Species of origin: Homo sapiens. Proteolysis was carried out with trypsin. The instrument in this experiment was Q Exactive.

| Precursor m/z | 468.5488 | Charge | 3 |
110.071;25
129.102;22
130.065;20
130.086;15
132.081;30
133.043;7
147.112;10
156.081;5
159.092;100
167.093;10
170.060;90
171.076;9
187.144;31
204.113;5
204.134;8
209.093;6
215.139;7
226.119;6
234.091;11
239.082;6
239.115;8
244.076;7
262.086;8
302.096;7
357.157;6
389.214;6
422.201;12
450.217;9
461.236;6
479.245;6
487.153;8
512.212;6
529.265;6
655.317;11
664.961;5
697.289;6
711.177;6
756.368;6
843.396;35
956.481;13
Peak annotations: 110.07: H immonium; 129.10: y1-H2O; 130.09: y1-NH3; 133.04: C(cam) immonium; 147.11: y1; 159.09: W immonium; 422.20: y7++; 461.24: y4; 512.21: STH(cam)E internal; 529.27: y9++; 655.32: y5; 756.37: y6; 843.40: y7; 956.48: y8
Peptide: WC(cam)TISTH(cam)EANK
Certainty: 0.70
Measured neutral mass: 1402.625 Da